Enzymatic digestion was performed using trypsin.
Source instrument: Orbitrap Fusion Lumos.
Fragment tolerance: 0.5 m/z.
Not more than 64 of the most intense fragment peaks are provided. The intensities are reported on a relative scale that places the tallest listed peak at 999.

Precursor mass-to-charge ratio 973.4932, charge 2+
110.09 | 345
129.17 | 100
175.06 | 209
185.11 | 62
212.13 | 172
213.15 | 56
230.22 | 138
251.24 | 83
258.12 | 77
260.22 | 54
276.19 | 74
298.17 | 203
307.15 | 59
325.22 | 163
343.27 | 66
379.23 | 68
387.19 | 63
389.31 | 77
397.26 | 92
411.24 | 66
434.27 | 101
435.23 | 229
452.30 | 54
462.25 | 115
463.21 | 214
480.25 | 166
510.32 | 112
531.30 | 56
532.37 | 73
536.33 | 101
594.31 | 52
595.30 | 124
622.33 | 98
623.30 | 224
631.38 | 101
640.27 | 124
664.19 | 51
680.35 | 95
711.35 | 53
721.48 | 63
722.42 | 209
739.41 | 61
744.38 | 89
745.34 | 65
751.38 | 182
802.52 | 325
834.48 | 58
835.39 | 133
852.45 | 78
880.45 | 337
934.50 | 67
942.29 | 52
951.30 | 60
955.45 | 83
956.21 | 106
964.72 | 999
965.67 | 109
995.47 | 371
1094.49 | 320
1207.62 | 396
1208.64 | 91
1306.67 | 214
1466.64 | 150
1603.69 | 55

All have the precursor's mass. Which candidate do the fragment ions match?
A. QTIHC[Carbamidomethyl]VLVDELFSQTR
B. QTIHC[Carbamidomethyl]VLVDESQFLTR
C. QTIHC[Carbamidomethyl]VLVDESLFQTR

B - QTIHC[Carbamidomethyl]VLVDESQFLTR.

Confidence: 99%
Assigned peaks:
imm(H): 110.09
y_1+: 175.06
b_2-H2O+: 212.13
b_2+: 230.22
y_2-H2O+: 258.12
y_2+: 276.19
b_3-H2O+: 325.22
b_3+: 343.27
y_3+: 389.31
a_4+: 452.30
b_4-H2O+: 462.25
b_4-NH3+: 463.21
b_4+: 480.25
y_4+: 536.33
y_10-H2O++: 595.30
b_5-H2O+: 622.33
b_5-NH3+: 623.30
b_5+: 640.27
a_6+: 711.35
b_6-H2O+: 721.48
b_6-NH3+: 722.42
b_6+: 739.41
y_6+: 751.38
y_13++: 802.52
b_7-H2O+: 834.48
b_7-NH3+: 835.39
b_7+: 852.45
y_7+: 880.45
b_8-NH3+: 934.50
parent-H2O++: 964.72
y_8+: 995.47
y_9+: 1094.49
y_10+: 1207.62
y_10+ isotope: 1208.64
y_11+: 1306.67
y_12+: 1466.64
y_13+: 1603.69